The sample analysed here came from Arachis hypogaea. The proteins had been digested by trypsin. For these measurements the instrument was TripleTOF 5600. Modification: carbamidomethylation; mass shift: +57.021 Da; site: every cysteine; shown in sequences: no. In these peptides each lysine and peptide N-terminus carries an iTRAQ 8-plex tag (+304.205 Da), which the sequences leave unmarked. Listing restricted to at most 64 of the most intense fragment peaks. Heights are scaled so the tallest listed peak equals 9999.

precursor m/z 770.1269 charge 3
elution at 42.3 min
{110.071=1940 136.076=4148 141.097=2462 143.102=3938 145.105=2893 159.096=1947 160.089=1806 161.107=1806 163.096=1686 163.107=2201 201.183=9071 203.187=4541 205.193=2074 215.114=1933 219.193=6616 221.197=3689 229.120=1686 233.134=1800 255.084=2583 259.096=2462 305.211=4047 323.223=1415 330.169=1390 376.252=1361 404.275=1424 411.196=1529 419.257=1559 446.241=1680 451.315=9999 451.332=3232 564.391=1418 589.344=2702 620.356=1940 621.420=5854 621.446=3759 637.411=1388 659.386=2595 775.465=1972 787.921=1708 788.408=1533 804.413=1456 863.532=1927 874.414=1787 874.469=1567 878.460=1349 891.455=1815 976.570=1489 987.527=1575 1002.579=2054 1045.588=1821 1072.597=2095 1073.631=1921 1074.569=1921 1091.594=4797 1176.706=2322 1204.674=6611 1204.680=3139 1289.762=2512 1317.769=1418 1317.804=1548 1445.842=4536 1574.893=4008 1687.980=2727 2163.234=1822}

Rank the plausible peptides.
TVDRDLSLIQELGLK (99%)

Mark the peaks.
451.315 → y1
621.420 → y3
1091.594 → b7
1445.842 → b10
305.211 → tag ion
1574.893 → b11
1204.680 → b8
1687.980 → b12
659.386 → b9++
1289.762 → a9
620.356 → b3
1074.569 → b7-NH3
446.241 → b5++
987.527 → b6-NH3
874.469 → b5-NH3
564.391 → y2
1317.769 → b9